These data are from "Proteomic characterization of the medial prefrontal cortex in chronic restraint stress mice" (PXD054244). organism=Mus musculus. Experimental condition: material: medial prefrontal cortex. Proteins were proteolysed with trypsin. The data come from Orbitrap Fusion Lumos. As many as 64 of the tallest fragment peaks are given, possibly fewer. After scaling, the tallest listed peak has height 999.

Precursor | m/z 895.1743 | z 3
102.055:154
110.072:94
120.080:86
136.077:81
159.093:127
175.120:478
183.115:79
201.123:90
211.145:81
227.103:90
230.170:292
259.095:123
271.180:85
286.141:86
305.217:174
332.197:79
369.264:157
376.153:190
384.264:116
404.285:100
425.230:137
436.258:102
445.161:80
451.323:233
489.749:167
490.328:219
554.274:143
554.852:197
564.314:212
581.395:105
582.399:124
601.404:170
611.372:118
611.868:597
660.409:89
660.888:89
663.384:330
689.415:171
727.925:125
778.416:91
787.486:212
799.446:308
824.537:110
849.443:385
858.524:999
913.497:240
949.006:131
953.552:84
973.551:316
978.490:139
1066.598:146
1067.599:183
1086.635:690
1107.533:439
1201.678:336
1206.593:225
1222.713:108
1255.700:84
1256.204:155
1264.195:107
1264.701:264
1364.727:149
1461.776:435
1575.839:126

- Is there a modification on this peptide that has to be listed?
  Yes. To be listed: a TMTpro tag on the N-terminus and a TMTpro tag on K1.

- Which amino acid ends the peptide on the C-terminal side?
  Residue: arginine (R).

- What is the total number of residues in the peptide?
  17 residues in total.

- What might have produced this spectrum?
  (+304.21)-K(+304.21)LEENPYDLDAWSILIR
Chance of being right: 99%

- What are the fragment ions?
  175.120 -> y(1)+, 601.404 -> y(5)+, 787.486 -> y(6)+, 858.524 -> y(7)+, 973.551 -> y(8)+, 1086.635 -> y(9)+, 1201.678 -> y(10)+, 1364.727 -> y(11)+, 1461.776 -> y(12)+, 1575.839 -> y(13)+, 369.264 -> b(1)++, 490.328 -> b(3)++, 554.852 -> b(4)++, 611.868 -> b(5)++, 799.446 -> b(8)++, 913.497 -> b(10)++, 949.006 -> b(11)++, 271.180 -> y(2)-NH3+, 384.264 -> y(3)-NH3+, 183.115 -> internal-SI-H2O, 201.123 -> internal-SI, 259.095 -> internal-EE, 376.153 -> internal-PYD, 102.055 -> immonium E, 136.077 -> immonium Y, 159.093 -> immonium W, 305.217 -> intact tag

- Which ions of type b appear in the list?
  b1, b3, b4, b5, b8, b10 and b11.

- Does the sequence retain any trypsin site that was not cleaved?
  No cut occurred after K1, so the count is 1.

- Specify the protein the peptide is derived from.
  Cleavage stimulation factor subunit 3 (Cstf3, Q99LI7), residues 24 to 40.